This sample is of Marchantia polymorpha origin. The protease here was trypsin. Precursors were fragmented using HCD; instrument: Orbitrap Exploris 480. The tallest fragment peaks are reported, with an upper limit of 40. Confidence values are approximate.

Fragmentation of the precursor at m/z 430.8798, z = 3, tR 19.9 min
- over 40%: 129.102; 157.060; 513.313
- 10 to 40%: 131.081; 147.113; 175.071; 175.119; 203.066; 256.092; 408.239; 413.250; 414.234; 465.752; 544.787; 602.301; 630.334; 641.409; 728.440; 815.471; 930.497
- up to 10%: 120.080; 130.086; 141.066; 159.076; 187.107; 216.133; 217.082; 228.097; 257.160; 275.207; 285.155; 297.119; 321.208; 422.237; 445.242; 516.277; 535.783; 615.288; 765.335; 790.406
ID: SDGTDSSKPQLR
How sure: very strong
Molecular formula: C51H87N17O22; Taxon: Marchantia polymorpha; Neutral mass: 1289.618 Da; Residues whose order the peaks leave open: P9-L11
Annotated peaks: 131.081: internal GT-28; 141.066: internal GT-18; 159.076: internal GT; 175.071: a2; 175.119: y1; 203.066: b2; 216.133: internal SK; 217.082: internal TD; 257.160: y4^2+; 321.208: y5^2+; 408.239: y7^2+; 465.752: y8^2+; 513.313: y4; 516.277: y9^2+; 535.783: y10-18^2+; 544.787: y10^2+; 602.301: y11^2+; 641.409: y5; 728.440: y6; 815.471: y7; 930.497: y8